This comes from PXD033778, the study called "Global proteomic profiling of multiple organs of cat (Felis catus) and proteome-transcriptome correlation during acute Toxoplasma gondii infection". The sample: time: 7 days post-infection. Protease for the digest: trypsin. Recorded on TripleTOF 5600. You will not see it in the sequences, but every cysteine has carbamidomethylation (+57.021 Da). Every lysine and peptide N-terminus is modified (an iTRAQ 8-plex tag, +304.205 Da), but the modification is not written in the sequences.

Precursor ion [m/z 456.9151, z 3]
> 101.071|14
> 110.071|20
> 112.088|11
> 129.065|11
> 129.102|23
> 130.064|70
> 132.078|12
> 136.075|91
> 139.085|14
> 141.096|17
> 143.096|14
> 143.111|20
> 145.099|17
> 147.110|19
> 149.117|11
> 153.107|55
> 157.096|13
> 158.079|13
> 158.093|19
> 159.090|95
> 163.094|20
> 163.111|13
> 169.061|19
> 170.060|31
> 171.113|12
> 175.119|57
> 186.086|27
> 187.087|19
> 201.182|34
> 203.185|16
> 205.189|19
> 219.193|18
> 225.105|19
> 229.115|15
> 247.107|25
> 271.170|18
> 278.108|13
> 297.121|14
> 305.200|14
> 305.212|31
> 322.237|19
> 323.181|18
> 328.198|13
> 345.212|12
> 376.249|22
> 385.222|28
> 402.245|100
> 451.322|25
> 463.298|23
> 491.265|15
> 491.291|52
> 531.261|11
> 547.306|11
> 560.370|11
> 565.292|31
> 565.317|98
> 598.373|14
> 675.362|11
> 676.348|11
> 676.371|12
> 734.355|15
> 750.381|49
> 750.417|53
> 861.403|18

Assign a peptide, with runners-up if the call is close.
{"WQGQYGGLR": "secure, 99%"}

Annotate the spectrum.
{"y1": 175.12, "y4": 402.25, "y7": 750.38, "b1": 491.29, "b3": 676.37, "y1-NH3": 158.09, "y3-NH3": 328.20, "y4-NH3": 385.22, "a1": 463.30, "imm(Q)": 101.07, "imm(R-NH3)": 112.09, "imm(Y)": 136.08, "imm(W)": 159.09, "intact tag": 305.21}

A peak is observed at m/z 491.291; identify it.
Peak m/z 491.291 -> b1: the first residue (W), charge 1+.

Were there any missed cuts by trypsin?
No.